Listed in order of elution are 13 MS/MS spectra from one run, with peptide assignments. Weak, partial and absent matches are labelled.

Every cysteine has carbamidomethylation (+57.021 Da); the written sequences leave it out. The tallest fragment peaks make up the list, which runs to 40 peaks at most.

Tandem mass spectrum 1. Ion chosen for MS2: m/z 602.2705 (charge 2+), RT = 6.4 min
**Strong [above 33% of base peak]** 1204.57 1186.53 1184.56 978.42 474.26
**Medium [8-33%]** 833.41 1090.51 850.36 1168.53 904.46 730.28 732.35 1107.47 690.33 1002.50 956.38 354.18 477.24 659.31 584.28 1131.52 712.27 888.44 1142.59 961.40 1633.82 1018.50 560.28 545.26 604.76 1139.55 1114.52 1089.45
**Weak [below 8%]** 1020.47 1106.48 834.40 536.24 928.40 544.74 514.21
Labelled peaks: 354.18 is b3; 474.26 is y4; 514.21 is b4; 544.74 is y9-H2O++; 690.33 is y6; 712.27 is b6-H2O; 730.28 is b6; 850.36 is y7; 956.38 is b8; 961.40 is y8-NH3; 978.42 is y8; 1089.45 is y9-NH3; 1106.48 is y9
Peptide call: PQQCSEPETK
Estimated probability: 99%
Molecular formula: C48H78N14O20S
Share of listed intensity explained: 28%
Cleavages seen: 6 of 9
Organism: Mus musculus
Residues the ladder does not order: S5-E6, P7-E8, T9-K10

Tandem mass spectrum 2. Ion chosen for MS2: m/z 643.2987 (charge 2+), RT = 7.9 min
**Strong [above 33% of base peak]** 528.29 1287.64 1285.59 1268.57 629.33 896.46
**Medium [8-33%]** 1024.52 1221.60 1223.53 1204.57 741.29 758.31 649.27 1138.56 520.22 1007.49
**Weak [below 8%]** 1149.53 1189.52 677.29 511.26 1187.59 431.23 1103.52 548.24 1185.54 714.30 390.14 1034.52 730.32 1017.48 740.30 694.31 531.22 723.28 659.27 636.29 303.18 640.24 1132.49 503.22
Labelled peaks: 303.18 is y2; 390.14 is b3; 431.23 is y3; 511.26 is y4-NH3; 528.29 is y4; 640.24 is b6-NH3; 694.31 is b7-CH4SO; 730.32 is a7; 740.30 is b7-H2O; 741.29 is b7-NH3; 758.31 is b7; 896.46 is y8; 1007.49 is y9-NH3; 1024.52 is y9; 1138.56 is y10; 1285.59 is parent
Peptide call: M[Oxidation]NQD[Dehydrated]GLTPQQR
Estimated probability: 85%
Competing matches: another sequence or form (prob. 15%)
Molecular formula: C51H84N18O19S
Share of listed intensity explained: 49%
Cleavages seen: 6 of 10
Organism: Mus musculus
Residues the ladder does not order: D4-T7, Q10-R11

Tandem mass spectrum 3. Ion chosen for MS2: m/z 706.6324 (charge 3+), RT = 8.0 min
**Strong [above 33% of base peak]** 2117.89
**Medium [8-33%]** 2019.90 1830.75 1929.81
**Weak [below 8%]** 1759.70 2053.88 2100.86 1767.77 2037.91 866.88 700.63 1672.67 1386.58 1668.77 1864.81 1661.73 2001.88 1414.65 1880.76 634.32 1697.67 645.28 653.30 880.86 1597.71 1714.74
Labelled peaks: 634.32 is y5; 700.63 is parent-H2O+++; 866.88 is y14-H3PO4++; 880.86 is b15-H3PO4++; 1386.58 is b12-H3PO4; 1414.65 is y11-H3PO4; 1661.73 is y13-H3PO4; 1672.67 is y12; 1759.70 is y13; 1830.75 is y14; 1929.81 is y15; 2117.89 is parent
Peptide call: STVASCM[Oxidation]HRQET[Phospho]VDCLK
Estimated probability: 45%
Competing matches: STVAS[Phospho]CM[Oxidation]HRQETVDCLK (prob. 30%); STVASCMH[Oxidation]RQET[Phospho]VDCLK (prob. 5%); another sequence or form (prob. 20%)
Too few site-determining ions to place the modification firmly.
Organism: Mus musculus

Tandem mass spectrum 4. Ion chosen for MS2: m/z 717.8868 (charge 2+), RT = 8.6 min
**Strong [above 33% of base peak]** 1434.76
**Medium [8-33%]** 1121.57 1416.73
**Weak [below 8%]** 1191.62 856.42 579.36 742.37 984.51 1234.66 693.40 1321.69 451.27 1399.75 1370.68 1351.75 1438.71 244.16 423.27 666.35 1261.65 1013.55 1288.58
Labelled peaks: 244.16 is y2; 423.27 is a4; 451.27 is b4; 579.36 is b5; 693.40 is b6; 742.37 is y7; 856.42 is y8; 984.51 is y9; 1121.57 is y10; 1191.62 is b11; 1234.66 is y11; 1321.69 is y12
Peptide call: LSIHKNPNASEPK
Estimated probability: 99%
Molecular formula: C62H103N19O20
Share of listed intensity explained: 25%
Cleavages seen: 7 of 12
Organism: Mus musculus
Residues the ladder does not order: P7-E11, P12-K13

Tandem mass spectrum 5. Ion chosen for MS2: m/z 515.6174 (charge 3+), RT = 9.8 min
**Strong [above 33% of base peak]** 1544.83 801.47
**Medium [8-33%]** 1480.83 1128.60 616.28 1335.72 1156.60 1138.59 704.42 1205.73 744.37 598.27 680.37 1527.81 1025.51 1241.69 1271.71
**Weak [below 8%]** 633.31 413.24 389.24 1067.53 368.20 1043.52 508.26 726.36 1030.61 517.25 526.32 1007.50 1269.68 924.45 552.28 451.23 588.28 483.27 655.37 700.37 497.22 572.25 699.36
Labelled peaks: 368.20 is b4; 389.24 is y3; 413.24 is internal PTTI; 451.23 is b5-CH4SO; 497.22 is b5-H2O; 526.32 is internal PTTII; 552.28 is b6-CH4SO; 588.28 is a6; 598.27 is b6-H2O; 616.28 is b6; 655.37 is internal PTTIIE; 680.37 is b7-CH4SO; 700.37 is y13-NH3++; 704.42 is y6; 726.36 is b7-H2O; 744.37 is b7; 801.47 is y7; 924.45 is b9-H2O; 1025.51 is b10-H2O; 1030.61 is y9; 1043.52 is b10; 1128.60 is a11; 1138.59 is b11-H2O; 1156.60 is b11; 1241.69 is a12; 1269.68 is b12; 1544.83 is parent
Peptide call: QVAS[Dehydrated]M[Oxidation]TKPTTIIEK
Estimated probability: 70%
Competing matches: another sequence or form (prob. 30%)

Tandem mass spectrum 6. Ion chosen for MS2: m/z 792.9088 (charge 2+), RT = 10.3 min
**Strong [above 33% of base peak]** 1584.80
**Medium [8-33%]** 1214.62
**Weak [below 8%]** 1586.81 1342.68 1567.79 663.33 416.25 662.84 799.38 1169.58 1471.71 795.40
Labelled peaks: 416.25 is y4; 662.84 is y12-H2O++; 663.33 is y12-NH3++; 1214.62 is y11; 1342.68 is y12; 1471.71 is y13; 1584.80 is parent
Peptide call: LEQPGKECVQPATK
Estimated probability: 90%
Molecular formula: C67H113N19O23S
Share of listed intensity explained: 92%
Cleavages seen: 4 of 13
Organism: Mus musculus
Residues the ladder does not order: P4-Q10, P11-K14

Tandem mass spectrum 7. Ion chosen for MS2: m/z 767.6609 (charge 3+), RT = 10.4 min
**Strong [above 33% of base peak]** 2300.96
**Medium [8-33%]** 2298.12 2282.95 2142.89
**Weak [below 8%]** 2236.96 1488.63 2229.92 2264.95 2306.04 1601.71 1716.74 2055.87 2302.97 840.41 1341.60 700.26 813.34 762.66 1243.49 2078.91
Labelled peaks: 840.41 is y8; 1243.49 is b12; 2055.87 is y19; 2142.89 is y20; 2229.92 is y21; 2300.96 is parent
Peptide call: ASSHSTD[Dehydrated]LMEAMAM[Oxidation]GSVEASYK
Estimated probability: 10%
Competing matches: ASSHST[Dehydrated]DLMEAMAM[Oxidation]GSVEASYK (prob. 10%); ASSHS[Dehydrated]TDLMEAMAM[Oxidation]GSVEASYK (prob. 5%); another sequence or form (prob. 75%)
Too few site-determining ions to place the modification firmly.

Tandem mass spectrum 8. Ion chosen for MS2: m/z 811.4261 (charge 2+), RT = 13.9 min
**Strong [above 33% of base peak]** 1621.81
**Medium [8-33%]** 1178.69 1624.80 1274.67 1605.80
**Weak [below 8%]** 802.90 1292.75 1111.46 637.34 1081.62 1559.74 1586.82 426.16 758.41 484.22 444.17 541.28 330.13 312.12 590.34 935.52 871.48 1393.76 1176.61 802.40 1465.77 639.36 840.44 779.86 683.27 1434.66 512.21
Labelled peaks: 312.12 is b3-H2O; 330.13 is b3; 426.16 is b4-H2O; 444.17 is b4; 758.41 is y6; 802.90 is parent-NH3++; 871.48 is y7; 1081.62 is y9; 1178.69 is y10; 1393.76 is y12
Peptide call: [Formyl]-EATNPPIIQEEKPK
Estimated probability: 35%
Competing matches: another sequence or form (prob. 65%)

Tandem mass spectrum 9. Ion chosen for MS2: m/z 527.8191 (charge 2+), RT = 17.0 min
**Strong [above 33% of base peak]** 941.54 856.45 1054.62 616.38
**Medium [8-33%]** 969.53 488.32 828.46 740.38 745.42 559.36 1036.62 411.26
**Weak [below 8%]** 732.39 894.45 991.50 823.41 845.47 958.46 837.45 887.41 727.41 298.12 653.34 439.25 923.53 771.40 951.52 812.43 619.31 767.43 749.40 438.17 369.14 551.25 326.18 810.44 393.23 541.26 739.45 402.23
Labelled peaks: 411.26 is a4; 439.25 is b4; 488.32 is y4; 559.36 is y5; 616.38 is y6; 727.41 is y7-H2O; 745.42 is y7; 767.43 is b8; 810.44 is y8-H2O; 828.46 is y8; 923.53 is y9-H2O; 941.54 is y9; 1054.62 is parent
Peptide call: IIT[Dehydrated]EGASILR
Estimated probability: 85%
Competing matches: another sequence or form (prob. 15%)
Molecular formula: C47H83N13O14
Share of listed intensity explained: 57%
Cleavages seen: 7 of 9
Organism: Mus musculus
Residues the ladder does not order: S7-I8, L9-R10

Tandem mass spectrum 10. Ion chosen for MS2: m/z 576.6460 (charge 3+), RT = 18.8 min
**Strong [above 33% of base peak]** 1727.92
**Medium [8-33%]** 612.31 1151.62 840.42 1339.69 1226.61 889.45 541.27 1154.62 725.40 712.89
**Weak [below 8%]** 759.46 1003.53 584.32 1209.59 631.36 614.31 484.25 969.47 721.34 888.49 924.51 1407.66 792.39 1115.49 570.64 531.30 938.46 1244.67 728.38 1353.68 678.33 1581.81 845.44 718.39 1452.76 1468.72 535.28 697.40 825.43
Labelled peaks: 484.25 is b4; 541.27 is b5; 570.64 is parent-H2O+++; 584.32 is a6; 612.31 is b6; 631.36 is y5; 697.40 is a7; 718.39 is b13-NH3++; 725.40 is b7; 759.46 is y6; 840.42 is b8; 888.49 is y7; 969.47 is b9; 1003.53 is y8; 1226.61 is b11; 1244.67 is y11; 1339.69 is b12; 1452.76 is b13; 1581.81 is b14; 1727.92 is parent
Peptide call: [Formyl]-RDLAGALDEKELIEK
Estimated probability: 80%
Competing matches: another sequence or form (prob. 20%)

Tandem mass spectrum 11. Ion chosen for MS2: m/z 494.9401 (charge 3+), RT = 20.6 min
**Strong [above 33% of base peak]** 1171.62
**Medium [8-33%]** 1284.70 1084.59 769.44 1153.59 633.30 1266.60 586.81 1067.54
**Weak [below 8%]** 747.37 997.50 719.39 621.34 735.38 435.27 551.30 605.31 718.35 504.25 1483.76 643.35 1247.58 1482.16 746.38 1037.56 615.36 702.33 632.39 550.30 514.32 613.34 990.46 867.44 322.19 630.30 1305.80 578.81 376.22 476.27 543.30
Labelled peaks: 376.22 is y6-H2O++; 514.32 is y4-NH3; 615.36 is y5-NH3; 632.39 is y5; 769.44 is y6; 867.44 is y7-NH3; 1067.54 is y9-NH3; 1084.59 is y9; 1153.59 is y10-H2O; 1171.62 is y10; 1284.70 is y11
Peptide call: [Formyl]-GLLSSLDHTSIRR
Estimated probability: 35%
Competing matches: another sequence or form (prob. 65%)

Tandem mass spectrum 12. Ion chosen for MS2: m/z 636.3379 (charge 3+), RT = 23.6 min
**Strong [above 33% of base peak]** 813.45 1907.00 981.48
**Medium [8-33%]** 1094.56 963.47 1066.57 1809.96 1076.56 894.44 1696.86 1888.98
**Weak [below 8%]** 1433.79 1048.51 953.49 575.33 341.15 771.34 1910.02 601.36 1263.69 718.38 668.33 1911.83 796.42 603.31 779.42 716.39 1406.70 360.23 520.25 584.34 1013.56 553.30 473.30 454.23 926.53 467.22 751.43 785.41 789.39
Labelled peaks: 341.15 is internal PDQ; 360.23 is y3; 454.23 is internal LPDQ; 473.30 is y4; 553.30 is internal PDQLV; 575.33 is b6; 584.34 is y5-NH3; 601.36 is y5; 716.39 is y6; 751.43 is a8; 779.42 is b8; 796.42 is y7-NH3; 813.45 is y7; 894.44 is b9; 926.53 is y8; 963.47 is b10-H2O; 981.48 is b10; 1013.56 is y9; 1066.57 is a11; 1076.56 is b11-H2O; 1094.56 is b11; 1696.86 is y16; 1809.96 is y17; 1907.00 is parent
Peptide call: PLAGHVGFDSLPDQLVNK
Estimated probability: 99%
Molecular formula: C86H135N23O26
Share of listed intensity explained: 87%
Cleavages seen: 11 of 17
Organism: Mus musculus
Residues the ladder does not order: A3-V6, G7-F8, V16-K18

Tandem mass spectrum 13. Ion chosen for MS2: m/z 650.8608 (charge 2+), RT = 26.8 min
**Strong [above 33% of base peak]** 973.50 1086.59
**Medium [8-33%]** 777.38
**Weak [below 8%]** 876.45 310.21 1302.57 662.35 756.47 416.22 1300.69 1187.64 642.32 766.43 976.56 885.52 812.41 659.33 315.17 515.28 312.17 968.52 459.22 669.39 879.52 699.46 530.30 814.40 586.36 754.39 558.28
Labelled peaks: 310.21 is b3-H2O; 315.17 is y3; 416.22 is y4; 459.22 is internal PVDF; 515.28 is y5; 662.35 is y6; 777.38 is y7; 876.45 is y8; 885.52 is b8; 973.50 is y9; 1086.59 is y10; 1187.64 is y11
Peptide call: ITLPVDFVTAD[Dehydrated]K
Estimated probability: 80%
Competing matches: ITLPVDFVT[Dehydrated]ADK (prob. 5%)
Too few site-determining ions to place the modification firmly.
Organism: Mus musculus

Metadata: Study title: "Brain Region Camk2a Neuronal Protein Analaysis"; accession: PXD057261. The material is from Mus musculus. Brain tissue sonicated in urea/SDS lysis buffer, lipid and nucleic acid removal, pre-clearing, enrichment of azide-labelled proteins on DBCO agarose beads, digestion, desalting; nanoElute C18 25 cm, 32 min gradient, timsTOF Pro DDA-PASEF. Sample conditions: extract: BONCAT-labelled protein enrichment (DBCO beads). Enzyme used for proteolysis: trypsin. For these measurements the instrument was timsTOF Pro.